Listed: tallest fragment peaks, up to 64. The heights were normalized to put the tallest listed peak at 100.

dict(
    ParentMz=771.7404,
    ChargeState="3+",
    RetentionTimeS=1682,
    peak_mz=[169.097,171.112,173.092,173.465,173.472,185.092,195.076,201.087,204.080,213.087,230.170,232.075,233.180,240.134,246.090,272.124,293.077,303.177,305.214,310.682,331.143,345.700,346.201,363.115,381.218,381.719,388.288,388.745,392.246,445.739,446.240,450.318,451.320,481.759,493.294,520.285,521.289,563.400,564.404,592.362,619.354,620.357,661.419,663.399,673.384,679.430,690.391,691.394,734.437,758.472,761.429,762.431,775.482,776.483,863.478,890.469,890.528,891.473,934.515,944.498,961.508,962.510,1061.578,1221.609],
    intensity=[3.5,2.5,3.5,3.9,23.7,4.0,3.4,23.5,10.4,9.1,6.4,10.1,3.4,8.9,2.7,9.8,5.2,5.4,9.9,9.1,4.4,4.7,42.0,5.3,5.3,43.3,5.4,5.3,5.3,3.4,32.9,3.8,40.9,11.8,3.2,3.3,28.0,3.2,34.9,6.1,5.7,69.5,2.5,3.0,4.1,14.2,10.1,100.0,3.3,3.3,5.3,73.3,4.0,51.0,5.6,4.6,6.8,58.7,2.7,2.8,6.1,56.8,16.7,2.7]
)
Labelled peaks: [(171.112, "int VA"), (173.092, "int AE-CO"), (185.092, "int PD-CO"), (201.087, "int AE"), (204.080, "int C[Carbamidomethyl]A-CO"), (213.087, "int PD"), (232.075, "int C[Carbamidomethyl]A"), (246.090, "int MN"), (272.124, "int AAE"), (305.214, "tag ion"), (331.143, "int AVC[Carbamidomethyl]"), (363.115, "int C[Carbamidomethyl]AM"), (388.745, "y4++"), (392.246, "b1"), (451.320, "y1"), (493.294, "a2"), (521.289, "b2"), (564.404, "y2"), (592.362, "a3"), (620.357, "b3"), (661.419, "y3-H2O"), (663.399, "a4"), (673.384, "b4-H2O"), (679.430, "y3"), (691.394, "b4"), (734.437, "a5"), (758.472, "y4-H2O"), (762.431, "b5"), (776.483, "y4"), (863.478, "a6"), (890.528, "y5"), (891.473, "b6"), (934.515, "a7"), (944.498, "b7-H2O"), (962.510, "b7"), (1061.578, "b8"), (1221.609, "b9")]
Assignment: [iTRAQ8plex]-SEVAAEAVC[Carbamidomethyl]AMNPDLK[iTRAQ8plex] (confidence 99%)
Mods: an iTRAQ 8-plex tag on the N-terminus, carbamidomethylation on C9 and an iTRAQ 8-plex tag on K16
Elemental formula: C84[13C]14H165N25[15N]2O32S2
Calculated mass: 2312.1966 Da
Error: +1.2 ppm
Share of listed intensity explained: 72%
Backbone bonds with an ion: 14 of 15
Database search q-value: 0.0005
Protein match: Ubiquitin-activating enzyme E1 1 (UBA1, P22515)
Residues: 495-510
Protein's organism: Saccharomyces cerevisiae
Observed mass: 2312.199 Da
Order not shown by the fragments: A10-M11

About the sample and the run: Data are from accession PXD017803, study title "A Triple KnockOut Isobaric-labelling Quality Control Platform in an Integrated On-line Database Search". The sample analysed here came from Saccharomyces cerevisiae. Proteolysis: trypsin. Note that fragmentation was by HCD.